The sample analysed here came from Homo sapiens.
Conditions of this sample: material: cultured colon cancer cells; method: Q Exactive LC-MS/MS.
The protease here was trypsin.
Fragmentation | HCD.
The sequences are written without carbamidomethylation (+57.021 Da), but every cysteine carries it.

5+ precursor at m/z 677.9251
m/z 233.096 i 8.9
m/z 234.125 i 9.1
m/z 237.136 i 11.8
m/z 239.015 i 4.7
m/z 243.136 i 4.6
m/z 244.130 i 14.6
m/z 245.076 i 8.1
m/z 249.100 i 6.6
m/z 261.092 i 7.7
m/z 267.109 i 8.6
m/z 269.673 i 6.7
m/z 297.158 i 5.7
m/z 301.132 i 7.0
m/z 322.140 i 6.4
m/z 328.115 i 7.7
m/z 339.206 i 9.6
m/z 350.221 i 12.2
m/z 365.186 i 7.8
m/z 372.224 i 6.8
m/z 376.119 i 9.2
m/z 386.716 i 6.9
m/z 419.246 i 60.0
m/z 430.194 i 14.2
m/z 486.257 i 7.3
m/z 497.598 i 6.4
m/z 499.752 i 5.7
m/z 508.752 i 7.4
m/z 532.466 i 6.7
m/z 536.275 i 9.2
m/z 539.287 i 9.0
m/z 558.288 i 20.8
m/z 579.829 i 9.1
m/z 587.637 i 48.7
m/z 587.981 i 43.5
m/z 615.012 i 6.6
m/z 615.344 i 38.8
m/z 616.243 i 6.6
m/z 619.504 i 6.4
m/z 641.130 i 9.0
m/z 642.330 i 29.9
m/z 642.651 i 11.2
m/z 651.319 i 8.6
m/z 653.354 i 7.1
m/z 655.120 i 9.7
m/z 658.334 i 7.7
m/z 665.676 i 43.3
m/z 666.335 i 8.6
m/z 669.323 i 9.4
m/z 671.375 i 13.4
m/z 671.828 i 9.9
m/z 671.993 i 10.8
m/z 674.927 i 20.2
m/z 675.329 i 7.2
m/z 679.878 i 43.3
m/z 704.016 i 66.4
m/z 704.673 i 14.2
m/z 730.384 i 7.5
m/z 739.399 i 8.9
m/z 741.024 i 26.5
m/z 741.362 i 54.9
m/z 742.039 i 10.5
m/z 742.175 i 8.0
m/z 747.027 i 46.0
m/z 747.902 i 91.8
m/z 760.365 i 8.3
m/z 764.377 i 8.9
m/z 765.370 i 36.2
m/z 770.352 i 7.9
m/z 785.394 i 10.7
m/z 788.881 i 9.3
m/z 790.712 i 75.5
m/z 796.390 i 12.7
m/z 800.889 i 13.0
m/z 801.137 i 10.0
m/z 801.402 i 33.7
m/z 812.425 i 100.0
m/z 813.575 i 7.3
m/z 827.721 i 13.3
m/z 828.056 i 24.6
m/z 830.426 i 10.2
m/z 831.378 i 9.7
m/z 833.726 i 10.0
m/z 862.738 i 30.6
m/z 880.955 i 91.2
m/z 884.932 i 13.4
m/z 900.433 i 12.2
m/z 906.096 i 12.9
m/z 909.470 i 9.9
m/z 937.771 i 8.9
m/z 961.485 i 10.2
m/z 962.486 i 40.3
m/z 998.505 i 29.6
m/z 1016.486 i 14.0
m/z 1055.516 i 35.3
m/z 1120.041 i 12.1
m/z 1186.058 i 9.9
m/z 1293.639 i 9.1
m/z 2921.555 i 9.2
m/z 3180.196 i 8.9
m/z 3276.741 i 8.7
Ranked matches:
  DAKDKLESEMEDAYHEHQANLLRQDLMR (confidence 99%)
Mods: none
Chemical formula: C141H225N43O50S2
Precursor mass error: +1.9 ppm
Matched intensity: 56%
Observed mass: 3384.589 Da
Residues the ladder does not order: D1-D4, H17-Q18, N20-D25, L26-R28
What each peak is: int(EM-CO) at 233.096, int(LE) at 243.136, int(KD) at 244.130, int(ED) at 245.076, int(HE-H2O) at 249.100, int(EM) at 261.092, int(HE) at 267.109, b3-H2O at 297.158, int(YH) at 301.132, int(KDK) at 372.224, int(MED) at 376.119, y3 at 419.246, b4 at 430.194, int(DKLE) at 486.257, b9-H2O++ at 499.752, b9++ at 508.752, b5 at 558.288, y9++ at 579.829, y14+++ at 587.637, y10++ at 615.344, b6-H2O at 653.354, y16+++ at 665.676, b6 at 671.375, y17+++ at 704.016, y12-NH3++ at 739.399, y18+++ at 747.027, y12++ at 747.902, y19+++ at 790.712, y6-NH3 at 801.402, y13++ at 812.425, y20+++ at 833.726, y21+++ at 862.738, y14++ at 880.955, y15++ at 962.486, b9 at 1016.486, y17++ at 1055.516, y18++ at 1120.041